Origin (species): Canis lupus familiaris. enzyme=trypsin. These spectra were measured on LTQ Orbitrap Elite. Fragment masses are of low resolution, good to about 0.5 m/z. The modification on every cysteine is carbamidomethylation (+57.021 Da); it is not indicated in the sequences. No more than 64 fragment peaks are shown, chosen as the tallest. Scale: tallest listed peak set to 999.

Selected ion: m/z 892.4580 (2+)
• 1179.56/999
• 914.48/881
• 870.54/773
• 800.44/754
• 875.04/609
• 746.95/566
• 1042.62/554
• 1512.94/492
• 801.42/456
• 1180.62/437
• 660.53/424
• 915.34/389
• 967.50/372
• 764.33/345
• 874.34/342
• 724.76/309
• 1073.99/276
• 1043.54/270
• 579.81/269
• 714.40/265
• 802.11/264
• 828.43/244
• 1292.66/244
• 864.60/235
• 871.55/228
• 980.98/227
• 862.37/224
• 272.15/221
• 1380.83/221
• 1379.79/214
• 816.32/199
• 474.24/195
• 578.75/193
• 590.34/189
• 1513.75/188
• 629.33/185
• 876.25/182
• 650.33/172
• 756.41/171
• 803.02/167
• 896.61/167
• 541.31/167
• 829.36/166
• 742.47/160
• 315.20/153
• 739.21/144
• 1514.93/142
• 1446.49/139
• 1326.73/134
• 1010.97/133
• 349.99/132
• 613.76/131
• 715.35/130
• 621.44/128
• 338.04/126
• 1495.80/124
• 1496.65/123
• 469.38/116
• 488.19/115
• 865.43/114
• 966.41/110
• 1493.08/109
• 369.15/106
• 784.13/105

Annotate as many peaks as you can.
  272.15 y2 +PR
  488.19 y4 +SE
  800.44 y7 +PNT
  914.48 y8 +N
  1042.62 y9 +K
  1179.56 y10 +H
  590.34 y10++
  1292.66 y11 +I
  1379.79 y12 +S
  746.95 y13++ +L
  742.47 b6
  870.54 b7 +K
  541.31 b9++ +NP
  474.24 b4-H2O
  967.50 b8-NH3
  1495.80 b13-NH3
  714.40 a6
  801.42 y7 M+1
  871.55 b7 M+1
  915.34 y8 M+1
  1043.54 y9 M+1
  1180.62 y10 M+1
  1380.83 y12 M+1
  1496.65 b13-NH3 M+1

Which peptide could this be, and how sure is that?
* YQLSIHKNPNTSEPR | high

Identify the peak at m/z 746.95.
m/z 746.95 is assigned as y13++, that is, the last 13 residues (LSIHKNPNTSEPR), charge 2+.

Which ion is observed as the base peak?
You are looking at y10 at m/z 1179.56, which corresponds to the last 10 residues (HKNPNTSEPR), charge 1+.

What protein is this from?
Sodium/potassium-transporting ATPase subunit alpha-1 (ATP1A1, P50997), residues 486 to 500; it is shared, with other genes numbering 1.